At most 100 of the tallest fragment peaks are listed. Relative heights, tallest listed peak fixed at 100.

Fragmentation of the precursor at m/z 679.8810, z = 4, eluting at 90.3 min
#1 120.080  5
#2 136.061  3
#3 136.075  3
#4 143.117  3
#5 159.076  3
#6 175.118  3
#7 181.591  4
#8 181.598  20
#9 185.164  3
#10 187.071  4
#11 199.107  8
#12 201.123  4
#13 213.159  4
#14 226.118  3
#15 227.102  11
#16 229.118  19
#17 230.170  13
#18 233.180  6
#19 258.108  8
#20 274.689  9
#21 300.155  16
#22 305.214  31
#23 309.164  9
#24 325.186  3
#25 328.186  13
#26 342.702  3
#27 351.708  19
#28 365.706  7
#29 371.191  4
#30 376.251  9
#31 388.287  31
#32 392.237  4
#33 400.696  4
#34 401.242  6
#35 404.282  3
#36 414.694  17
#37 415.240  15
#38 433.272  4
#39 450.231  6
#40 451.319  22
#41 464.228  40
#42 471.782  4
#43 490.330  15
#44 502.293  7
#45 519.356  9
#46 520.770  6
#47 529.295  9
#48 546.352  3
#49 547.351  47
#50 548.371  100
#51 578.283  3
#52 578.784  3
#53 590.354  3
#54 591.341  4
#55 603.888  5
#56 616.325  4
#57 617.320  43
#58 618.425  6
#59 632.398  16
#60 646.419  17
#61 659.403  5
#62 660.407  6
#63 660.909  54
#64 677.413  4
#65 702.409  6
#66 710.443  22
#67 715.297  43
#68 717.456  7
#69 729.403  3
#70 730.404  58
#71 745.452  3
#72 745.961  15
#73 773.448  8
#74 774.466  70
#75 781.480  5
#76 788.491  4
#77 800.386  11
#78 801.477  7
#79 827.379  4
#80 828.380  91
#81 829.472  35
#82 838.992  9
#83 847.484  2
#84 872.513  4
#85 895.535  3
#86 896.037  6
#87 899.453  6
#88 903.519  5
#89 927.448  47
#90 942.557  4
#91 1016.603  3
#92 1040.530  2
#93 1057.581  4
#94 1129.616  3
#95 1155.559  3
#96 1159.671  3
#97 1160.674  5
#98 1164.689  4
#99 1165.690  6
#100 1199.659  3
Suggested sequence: [TMTpro]-AGS[Phospho]DLVLDAAVGGK[TMTpro]PEPK[TMTpro] [high, 99%]
Mods: a TMTpro tag on the N-terminus, phosphorylation on S3, a TMTpro tag on K14 and a TMTpro tag on K18; Calculated mass: 2715.5030 Da; Intensity explained: 71%; Bonds covered: 16 of 17; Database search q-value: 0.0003; Species: Mus musculus; Observed mass: 2715.495 Da
Fragment assignments: 451.319 -> y1; 548.371 -> y2; 274.689 -> y2(2+); 677.413 -> y3; 774.466 -> y4; 603.888 -> y5(2+); 632.398 -> y6(2+); 660.909 -> y7(2+); 710.443 -> y8(2+); 745.961 -> y9(2+); 781.480 -> y10(2+); 838.992 -> y11(2+); 895.535 -> y12(2+); 376.251 -> b1; 433.272 -> b2; 715.297 -> b4; 828.380 -> b5; 927.448 -> b6; 1040.530 -> b7; 1155.559 -> b8; 659.403 -> y3-H2O; 502.293 -> b3-H3PO4; 617.320 -> b4-H3PO4; 730.404 -> b5-H3PO4; 829.472 -> b6-H3PO4; 942.557 -> b7-H3PO4; 1057.581 -> b8-H3PO4; 1199.659 -> b10-H3PO4; 800.386 -> a5; 899.453 -> a6; 159.076 -> int. DA-CO; 185.164 -> int. LV-CO; 187.071 -> int. DA; 199.107 -> int. PE-CO; 201.123 -> int. DL-CO; 213.159 -> int. LV; 227.102 -> int. PE; 229.118 -> int. DL; 258.108 -> int. DAA; 300.155 -> int. LDA; 328.186 -> int. DLV; 371.191 -> int. LDAA; 490.330 -> int. GK[TMTpro]; 547.351 -> int. GGK[TMTpro]; 646.419 -> int. VGGK[TMTpro]; 305.214 -> intact tag

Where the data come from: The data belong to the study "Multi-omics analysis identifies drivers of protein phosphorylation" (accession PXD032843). organism=Mus musculus. Urea lysis, reduction/alkylation, Lys-C/trypsin digestion, TMT16plex (heart, kidney) or TMT11plex (liver) labelling with pooled reference channel, Fe-NTA phosphopeptide enrichment; nanoLC on Orbitrap Eclipse/Lumos, SPS-MS3, FAIMS. Conditions of this sample: strain: Collaborative Cross strains (mixed in multiplex); material: heart; treatment: fasted 6 hours; extract: Fe-NTA phosphopeptide enrichment; multiplexed samples: male and female mice of 58 Collaborative Cross strains plus pooled reference. Digestion: trypsin. Precursors were fragmented using HCD.